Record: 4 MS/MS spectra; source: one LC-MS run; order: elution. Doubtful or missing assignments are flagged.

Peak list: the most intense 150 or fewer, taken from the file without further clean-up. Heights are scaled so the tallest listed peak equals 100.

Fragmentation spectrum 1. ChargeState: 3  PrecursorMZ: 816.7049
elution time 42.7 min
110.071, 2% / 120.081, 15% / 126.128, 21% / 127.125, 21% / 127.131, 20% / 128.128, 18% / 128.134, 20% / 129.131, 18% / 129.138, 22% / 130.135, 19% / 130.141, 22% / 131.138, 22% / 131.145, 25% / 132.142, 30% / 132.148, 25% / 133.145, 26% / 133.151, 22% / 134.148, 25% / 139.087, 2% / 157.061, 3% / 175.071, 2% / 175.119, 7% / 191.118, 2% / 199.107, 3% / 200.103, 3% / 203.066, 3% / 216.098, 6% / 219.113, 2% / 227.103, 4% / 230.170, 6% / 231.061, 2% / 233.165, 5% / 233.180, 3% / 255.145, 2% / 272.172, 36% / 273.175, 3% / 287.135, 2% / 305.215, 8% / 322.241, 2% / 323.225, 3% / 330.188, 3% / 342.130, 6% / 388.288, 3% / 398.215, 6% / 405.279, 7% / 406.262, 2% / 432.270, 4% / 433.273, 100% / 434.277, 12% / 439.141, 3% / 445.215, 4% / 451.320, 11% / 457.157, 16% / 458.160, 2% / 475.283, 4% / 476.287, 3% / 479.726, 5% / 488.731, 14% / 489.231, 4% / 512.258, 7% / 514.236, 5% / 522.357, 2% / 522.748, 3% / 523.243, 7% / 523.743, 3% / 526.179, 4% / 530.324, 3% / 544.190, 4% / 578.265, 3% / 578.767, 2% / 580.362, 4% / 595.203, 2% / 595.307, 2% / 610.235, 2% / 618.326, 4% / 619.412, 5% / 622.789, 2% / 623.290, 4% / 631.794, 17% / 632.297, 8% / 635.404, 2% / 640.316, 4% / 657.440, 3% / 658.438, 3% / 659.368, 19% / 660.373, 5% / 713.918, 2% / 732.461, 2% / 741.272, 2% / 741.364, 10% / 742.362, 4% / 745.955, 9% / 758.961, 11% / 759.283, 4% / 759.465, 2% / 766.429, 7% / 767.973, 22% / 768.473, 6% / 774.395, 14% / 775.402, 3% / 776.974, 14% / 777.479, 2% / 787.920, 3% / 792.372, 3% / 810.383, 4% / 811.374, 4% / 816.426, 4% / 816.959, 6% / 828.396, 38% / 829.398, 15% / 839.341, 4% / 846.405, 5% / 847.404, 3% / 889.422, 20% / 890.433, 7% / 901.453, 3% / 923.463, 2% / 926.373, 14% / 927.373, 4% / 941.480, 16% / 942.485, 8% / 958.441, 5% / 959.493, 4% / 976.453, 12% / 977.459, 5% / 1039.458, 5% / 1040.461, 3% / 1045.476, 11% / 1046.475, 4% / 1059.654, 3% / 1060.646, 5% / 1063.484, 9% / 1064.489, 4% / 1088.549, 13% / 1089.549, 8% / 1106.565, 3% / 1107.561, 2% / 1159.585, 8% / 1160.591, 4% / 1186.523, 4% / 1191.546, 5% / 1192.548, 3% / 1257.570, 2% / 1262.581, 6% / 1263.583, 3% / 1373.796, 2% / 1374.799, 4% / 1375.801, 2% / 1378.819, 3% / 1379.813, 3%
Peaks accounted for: y1 +R = 175.119, y2 +P = 272.172, y5 +NGS[Phospho] = 610.235, y7 +TQ = 839.341, y8 +S = 926.373, y9 +I = 1039.458, y10 +F = 1186.523, y11 +A = 1257.570, b1 +[TMTpro]-Q = 433.273, b2 +P = 530.324, b3 +E = 659.368, b4 +D = 774.395, b5 +D = 889.422, b6 +S = 976.453, b7 +S = 1063.484, b8 +Q = 1191.546, b9 +A = 1262.581, y2-NH3 = 255.145, y4-H3PO4 = 398.215, y5-H3PO4 = 512.258, y6-H3PO4 = 640.316, y7-H3PO4 = 741.364, y8-H3PO4 = 828.396, y9-H3PO4 = 941.480, y10-H3PO4 = 1088.549, y11-H3PO4 = 1159.585, b6-H2O = 958.441, b7-H2O = 1045.476, a1 = 405.279, int(SS-H2O) = 157.061, int(SS) = 175.071, int(AF-CO) = 191.118, int(PE-CO) = 199.107, int(QA) = 200.103, int(DS) = 203.066, int(SQ) = 216.098, int(AF) = 219.113, int(PE) = 227.103, int(DD) = 231.061, int(SQA) = 287.135, int(PED) = 342.130, int(PEDD) = 457.157, int(PEDDS) = 544.190, imm. F = 120.081, tag ion = 305.215, reporter ion = 126.128, reporter ion = 127.125, reporter ion = 127.131, reporter ion = 128.128, reporter ion = 128.134, reporter ion = 129.131, reporter ion = 129.138, reporter ion = 130.135, reporter ion = 130.141, reporter ion = 131.138, reporter ion = 131.145, reporter ion = 132.142, reporter ion = 132.148, reporter ion = 133.145, reporter ion = 133.151, reporter ion = 134.148, y2+i = 273.175, b1+i = 434.277, int(PEDD)+i = 458.160, b3+i = 660.373, y7-H3PO4+i = 742.362, b4+i = 775.402, y8-H3PO4+i = 829.398, b5+i = 890.433, y8+i = 927.373, y9-H3PO4+i = 942.485, b6+i = 977.459, y9+i = 1040.461, b7-H2O+i = 1046.475, b7+i = 1064.489, y10-H3PO4+i = 1089.549, y11-H3PO4+i = 1160.591, b8+i = 1192.548, b9+i = 1263.583
Suggested sequence: [TMTpro]-QPEDDSSQAFISTQNGS[Phospho]PR
ID confidence: 0.99
Runners-up: nothing close

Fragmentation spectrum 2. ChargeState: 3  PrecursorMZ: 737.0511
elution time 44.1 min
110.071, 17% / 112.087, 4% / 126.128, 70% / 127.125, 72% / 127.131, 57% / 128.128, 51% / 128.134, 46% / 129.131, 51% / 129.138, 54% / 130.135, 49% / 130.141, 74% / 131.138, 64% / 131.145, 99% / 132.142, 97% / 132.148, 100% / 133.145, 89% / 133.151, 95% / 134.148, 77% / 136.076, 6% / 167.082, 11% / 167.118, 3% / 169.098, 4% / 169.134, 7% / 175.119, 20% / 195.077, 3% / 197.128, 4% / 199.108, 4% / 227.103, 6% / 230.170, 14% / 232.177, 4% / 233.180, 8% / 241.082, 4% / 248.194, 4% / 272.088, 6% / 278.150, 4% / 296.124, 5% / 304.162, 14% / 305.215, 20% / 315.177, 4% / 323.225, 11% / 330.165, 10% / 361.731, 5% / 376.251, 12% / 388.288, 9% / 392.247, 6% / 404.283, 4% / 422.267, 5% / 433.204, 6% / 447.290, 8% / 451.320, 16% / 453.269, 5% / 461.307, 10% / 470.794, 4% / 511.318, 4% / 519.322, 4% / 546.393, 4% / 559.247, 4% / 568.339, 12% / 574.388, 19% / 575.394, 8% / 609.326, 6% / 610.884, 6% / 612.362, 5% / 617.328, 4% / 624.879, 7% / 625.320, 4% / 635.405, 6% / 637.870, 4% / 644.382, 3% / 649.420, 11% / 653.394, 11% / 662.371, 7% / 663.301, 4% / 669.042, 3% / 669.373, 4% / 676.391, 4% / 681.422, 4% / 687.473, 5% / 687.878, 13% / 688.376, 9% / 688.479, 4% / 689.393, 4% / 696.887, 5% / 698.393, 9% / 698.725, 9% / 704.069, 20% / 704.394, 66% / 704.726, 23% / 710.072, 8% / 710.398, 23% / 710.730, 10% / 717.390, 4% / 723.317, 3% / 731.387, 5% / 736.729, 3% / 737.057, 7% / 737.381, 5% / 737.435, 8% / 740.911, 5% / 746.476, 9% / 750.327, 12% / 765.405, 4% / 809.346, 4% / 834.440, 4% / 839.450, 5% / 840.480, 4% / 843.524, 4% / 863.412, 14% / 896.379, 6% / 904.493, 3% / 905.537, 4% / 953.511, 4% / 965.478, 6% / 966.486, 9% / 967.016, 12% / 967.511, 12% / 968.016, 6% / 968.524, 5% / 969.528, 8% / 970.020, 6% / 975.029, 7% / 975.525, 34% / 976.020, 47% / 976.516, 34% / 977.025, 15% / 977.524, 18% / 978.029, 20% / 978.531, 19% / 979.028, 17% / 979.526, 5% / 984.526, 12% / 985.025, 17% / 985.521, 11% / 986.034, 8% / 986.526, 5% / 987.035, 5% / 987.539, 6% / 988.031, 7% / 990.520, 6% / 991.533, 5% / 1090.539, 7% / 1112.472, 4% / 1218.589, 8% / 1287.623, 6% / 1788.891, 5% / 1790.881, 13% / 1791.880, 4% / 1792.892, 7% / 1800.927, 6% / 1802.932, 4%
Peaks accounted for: y1 +R = 175.119, y2 +E = 304.162, y3 +E = 433.204, y5 +TE = 663.301, y6 +S = 750.327, y7 +L = 863.412, y9 +NI = 1090.539, y10 +Q = 1218.589, b1 +[TMTpro]-S = 392.247, b5^2 = 617.328, y11-H3PO4 = 1287.623, b3-H3PO4^2 = 447.290, b4-H3PO4^2 = 511.318, b5-H3PO4^2 = 568.339, b6-H3PO4^2 = 624.879, b7-H3PO4^2 = 681.422, precursor-H3PO4^3 = 704.394, imm. R-NH3 = 112.087, tag ion = 305.215, reporter ion = 126.128, reporter ion = 127.125, reporter ion = 127.131, reporter ion = 128.128, reporter ion = 128.134, reporter ion = 129.131, reporter ion = 129.138, reporter ion = 130.135, reporter ion = 130.141, reporter ion = 131.138, reporter ion = 131.145, reporter ion = 132.142, reporter ion = 132.148, reporter ion = 133.145, reporter ion = 133.151, reporter ion = 134.148, precursor-H3PO4^3+i = 704.726
Suggested sequence: [TMTpro]-SK[TMTpro]S[Phospho]QNILSTEEER
ID confidence: 0.98
Runners-up: nothing close

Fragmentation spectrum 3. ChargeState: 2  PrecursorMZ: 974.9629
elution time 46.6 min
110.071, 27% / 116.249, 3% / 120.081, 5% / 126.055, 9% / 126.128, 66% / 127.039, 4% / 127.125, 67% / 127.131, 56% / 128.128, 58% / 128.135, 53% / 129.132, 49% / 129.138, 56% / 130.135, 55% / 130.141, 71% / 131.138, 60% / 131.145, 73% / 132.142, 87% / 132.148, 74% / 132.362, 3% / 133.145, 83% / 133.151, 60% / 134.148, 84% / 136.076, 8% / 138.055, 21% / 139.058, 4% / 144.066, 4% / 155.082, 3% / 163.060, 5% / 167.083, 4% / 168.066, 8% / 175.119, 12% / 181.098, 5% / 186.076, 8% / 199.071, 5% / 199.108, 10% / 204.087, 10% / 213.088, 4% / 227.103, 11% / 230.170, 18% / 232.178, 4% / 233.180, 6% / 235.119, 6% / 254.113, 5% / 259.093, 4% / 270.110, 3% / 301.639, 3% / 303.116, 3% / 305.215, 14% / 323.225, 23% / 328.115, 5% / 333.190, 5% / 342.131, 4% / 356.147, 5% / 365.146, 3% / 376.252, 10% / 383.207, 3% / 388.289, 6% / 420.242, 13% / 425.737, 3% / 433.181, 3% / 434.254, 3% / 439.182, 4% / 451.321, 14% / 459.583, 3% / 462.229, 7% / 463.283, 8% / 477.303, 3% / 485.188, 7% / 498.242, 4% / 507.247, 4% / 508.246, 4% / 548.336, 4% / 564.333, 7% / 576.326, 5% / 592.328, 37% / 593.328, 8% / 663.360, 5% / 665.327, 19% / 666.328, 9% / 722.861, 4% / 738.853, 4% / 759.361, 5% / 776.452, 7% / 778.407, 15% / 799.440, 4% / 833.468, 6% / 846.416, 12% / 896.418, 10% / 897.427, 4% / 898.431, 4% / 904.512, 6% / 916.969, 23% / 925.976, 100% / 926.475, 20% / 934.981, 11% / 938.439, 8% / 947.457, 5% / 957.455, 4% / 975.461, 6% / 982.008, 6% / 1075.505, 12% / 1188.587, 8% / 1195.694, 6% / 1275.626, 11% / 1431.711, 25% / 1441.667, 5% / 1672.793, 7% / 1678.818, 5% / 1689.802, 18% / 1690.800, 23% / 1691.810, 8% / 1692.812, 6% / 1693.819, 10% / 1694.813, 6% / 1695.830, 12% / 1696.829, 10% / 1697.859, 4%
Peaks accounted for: y1 +R = 175.119, y3 +AS = 333.190, y4 +E = 462.229, b1 +[TMTpro]-D = 420.242, b3 +GV = 576.326, b4 +S = 663.360, b5 +L = 776.452, b6 +G = 833.468, b7 +A = 904.512, y9-H3PO4 = 947.457, y11-H3PO4 = 1075.505, y12-H3PO4 = 1188.587, y13-H3PO4 = 1275.626, y15-H3PO4 = 1431.711, a3 = 548.336, precursor-H3PO4^2 = 925.976, tag ion = 305.215, reporter ion = 126.128, reporter ion = 127.125, reporter ion = 127.131, reporter ion = 128.128, reporter ion = 128.135, reporter ion = 129.132, reporter ion = 129.138, reporter ion = 130.135, reporter ion = 130.141, reporter ion = 131.138, reporter ion = 131.145, reporter ion = 132.142, reporter ion = 132.148, reporter ion = 133.145, reporter ion = 133.151, reporter ion = 134.148, precursor-H3PO4^2+i = 926.475
Suggested sequence: [TMTpro]-DGVSLGAVS[Phospho]STEEASR
ID confidence: 0.50
Runners-up: [TMTpro]-DGVSLGAVSS[Phospho]TEEASR (confidence 0.35); [TMTpro]-DGVSLGAVSST[Phospho]EEASR (confidence 0.10)

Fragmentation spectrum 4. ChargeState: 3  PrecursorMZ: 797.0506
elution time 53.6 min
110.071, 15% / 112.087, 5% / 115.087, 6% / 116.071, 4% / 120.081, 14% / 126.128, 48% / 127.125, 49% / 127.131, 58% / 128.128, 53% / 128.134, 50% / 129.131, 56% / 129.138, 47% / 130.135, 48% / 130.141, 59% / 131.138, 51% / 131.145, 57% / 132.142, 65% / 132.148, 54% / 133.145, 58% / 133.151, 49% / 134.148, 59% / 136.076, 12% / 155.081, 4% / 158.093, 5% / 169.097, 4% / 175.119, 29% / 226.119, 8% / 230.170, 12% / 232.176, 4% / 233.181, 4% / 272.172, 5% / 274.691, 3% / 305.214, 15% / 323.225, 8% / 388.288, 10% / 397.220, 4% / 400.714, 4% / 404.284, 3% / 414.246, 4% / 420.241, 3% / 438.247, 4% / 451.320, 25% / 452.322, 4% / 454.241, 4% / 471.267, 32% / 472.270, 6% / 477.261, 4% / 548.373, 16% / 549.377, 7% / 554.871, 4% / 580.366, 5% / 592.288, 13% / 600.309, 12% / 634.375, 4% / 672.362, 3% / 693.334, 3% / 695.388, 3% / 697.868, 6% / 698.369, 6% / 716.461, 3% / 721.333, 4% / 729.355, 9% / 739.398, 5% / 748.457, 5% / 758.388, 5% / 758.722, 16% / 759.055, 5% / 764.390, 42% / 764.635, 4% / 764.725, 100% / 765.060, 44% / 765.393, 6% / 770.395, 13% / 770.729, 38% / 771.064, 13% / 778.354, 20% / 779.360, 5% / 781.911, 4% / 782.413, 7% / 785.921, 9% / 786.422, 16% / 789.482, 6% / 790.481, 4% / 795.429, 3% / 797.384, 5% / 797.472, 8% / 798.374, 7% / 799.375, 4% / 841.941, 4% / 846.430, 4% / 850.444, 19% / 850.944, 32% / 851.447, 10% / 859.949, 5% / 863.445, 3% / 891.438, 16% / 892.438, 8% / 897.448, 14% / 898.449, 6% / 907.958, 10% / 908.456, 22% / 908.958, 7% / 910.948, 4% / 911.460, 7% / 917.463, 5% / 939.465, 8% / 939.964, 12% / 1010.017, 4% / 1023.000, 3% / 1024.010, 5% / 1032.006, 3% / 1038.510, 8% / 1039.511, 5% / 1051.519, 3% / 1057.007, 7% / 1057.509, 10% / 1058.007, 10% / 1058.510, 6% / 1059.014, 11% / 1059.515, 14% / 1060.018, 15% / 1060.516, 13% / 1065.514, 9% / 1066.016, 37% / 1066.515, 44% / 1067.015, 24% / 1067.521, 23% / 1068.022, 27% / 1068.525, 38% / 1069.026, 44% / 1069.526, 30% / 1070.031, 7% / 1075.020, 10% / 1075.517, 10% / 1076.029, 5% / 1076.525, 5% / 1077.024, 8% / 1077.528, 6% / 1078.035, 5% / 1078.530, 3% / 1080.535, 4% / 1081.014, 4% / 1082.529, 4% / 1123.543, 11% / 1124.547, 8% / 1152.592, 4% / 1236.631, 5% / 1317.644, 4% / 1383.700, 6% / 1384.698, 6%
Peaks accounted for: y1 +R = 175.119, y4 +PAA = 414.246, y5 +G = 471.267, y6 +E = 600.309, y7 +E = 729.355, b2 +[TMTpro]-GD = 477.261, b3 +D = 592.288, b4 +E = 721.333, b5 +G = 778.354, b6 +I = 891.438, b7 +F = 1038.510, b10^2 +ISR = 697.868, y1-NH3 = 158.093, y4-NH3 = 397.220, y5-NH3 = 454.241, y9-H3PO4 = 897.448, y15-H3PO4^2 = 785.921, y16-H3PO4^2 = 850.444, y17-H3PO4^2 = 907.958, b12-H3PO4^2 = 781.911, b13-H3PO4^2 = 846.430, b14-H3PO4^2 = 910.948, b15-H3PO4^2 = 939.465, a4 = 693.334, a6 = 863.445, precursor-H3PO4^3 = 764.390, int(GPA) = 226.119, imm. R-NH3 = 112.087, imm. F = 120.081, tag ion = 305.214, reporter ion = 126.128, reporter ion = 127.125, reporter ion = 127.131, reporter ion = 128.128, reporter ion = 128.134, reporter ion = 129.131, reporter ion = 129.138, reporter ion = 130.135, reporter ion = 130.141, reporter ion = 131.138, reporter ion = 131.145, reporter ion = 132.142, reporter ion = 132.148, reporter ion = 133.145, reporter ion = 133.151, reporter ion = 134.148, y5+i = 472.270, b10^2+i = 698.369, precursor-H3PO4^3+i = 764.725, precursor-H3PO4^3+2i = 765.060, precursor-H3PO4^3+3i = 765.393, b5+i = 779.360, b12-H3PO4^2+i = 782.413, y15-H3PO4^2+i = 786.422, y16-H3PO4^2+i = 850.944, y16-H3PO4^2+2i = 851.447, b6+i = 892.438, y9-H3PO4+i = 898.449, y17-H3PO4^2+i = 908.456, y17-H3PO4^2+2i = 908.958, b15-H3PO4^2+i = 939.964, b7+i = 1039.511
Suggested sequence: [TMTpro]-GDDEGIFISRVS[Phospho]EEGPAAR
ID confidence: 0.98
Runners-up: nothing close

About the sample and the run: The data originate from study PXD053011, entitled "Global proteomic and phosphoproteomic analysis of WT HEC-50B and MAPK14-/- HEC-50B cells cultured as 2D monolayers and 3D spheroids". The material is from Homo sapiens. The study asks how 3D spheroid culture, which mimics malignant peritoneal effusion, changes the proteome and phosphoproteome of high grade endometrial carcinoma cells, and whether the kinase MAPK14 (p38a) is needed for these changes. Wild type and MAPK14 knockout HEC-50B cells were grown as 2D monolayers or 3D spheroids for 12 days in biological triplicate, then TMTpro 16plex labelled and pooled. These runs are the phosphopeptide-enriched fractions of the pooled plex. CSK lysis, reduction/alkylation, LysC/trypsin digestion, TMTpro 16plex labelling, pooling, high pH reversed-phase fractionation, Fe-NTA phosphopeptide enrichment; nanoLC on Aurora C18, 100 min gradient, Orbitrap Exploris 480 turboTMTpro, HCD. The sample: strain: HEC-50B; material: cells; time: 12 days culture; extract: phosphopeptides (Fe-NTA enrichment); mixed conditions: wild type and MAPK14 knockout, 2D monolayer and 3D spheroid; fraction: 4. Digestion protease: trypsin. The peptide ions were fragmented by HCD; the mass spectrometer was Orbitrap Exploris 480.